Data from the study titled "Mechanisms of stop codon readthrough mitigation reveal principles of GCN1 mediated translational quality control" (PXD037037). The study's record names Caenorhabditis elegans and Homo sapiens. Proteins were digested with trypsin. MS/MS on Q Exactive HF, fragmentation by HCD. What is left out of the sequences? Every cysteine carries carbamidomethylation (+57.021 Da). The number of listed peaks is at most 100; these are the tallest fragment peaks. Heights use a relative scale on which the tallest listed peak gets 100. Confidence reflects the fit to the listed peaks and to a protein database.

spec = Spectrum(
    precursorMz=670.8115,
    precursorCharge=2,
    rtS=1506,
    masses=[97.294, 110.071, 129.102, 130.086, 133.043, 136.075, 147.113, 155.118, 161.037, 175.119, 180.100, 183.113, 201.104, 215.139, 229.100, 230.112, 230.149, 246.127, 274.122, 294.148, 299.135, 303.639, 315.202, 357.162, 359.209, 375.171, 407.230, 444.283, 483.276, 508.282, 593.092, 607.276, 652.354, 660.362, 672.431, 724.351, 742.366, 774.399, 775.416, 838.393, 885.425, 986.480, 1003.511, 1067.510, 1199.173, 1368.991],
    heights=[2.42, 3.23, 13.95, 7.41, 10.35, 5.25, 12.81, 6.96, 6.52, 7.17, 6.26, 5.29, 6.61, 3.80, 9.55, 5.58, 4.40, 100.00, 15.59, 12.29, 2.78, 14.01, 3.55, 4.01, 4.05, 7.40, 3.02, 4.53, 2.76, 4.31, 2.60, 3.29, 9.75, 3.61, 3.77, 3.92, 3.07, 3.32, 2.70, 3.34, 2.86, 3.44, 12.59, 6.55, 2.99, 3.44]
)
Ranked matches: {"CITQNSETIM[Oxidation]K": 0.99}
PTMs: oxidation on M10 | Formula: C53H93N15O21S2 | Precursor error: -2.0 ppm | Share of listed intensity explained: 65% | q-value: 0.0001 | Protein: Sodium-dependent neutral amino acid transporter B(0)AT2 (SLC6A15, Q9H2J7) | Position in protein: 367-377 | Species: Homo sapiens | Neutral mass: 1339.608 Da
What each peak is:
  246.13 a2
  274.12 b2
  129.10 y1-18
  147.11 y1
  1003.51 y9-64
  294.15 y2
  133.04 a1
  130.09 y1-17
  375.17 b3
  1067.51 y9
  230.11 internal TQ
  444.28 y4-64
  230.15 y2-64
  508.28 y4
  357.16 b3-18
  724.35 y6
  215.14 internal IT
  838.39 y7
  774.40 y7-64
  407.23 y3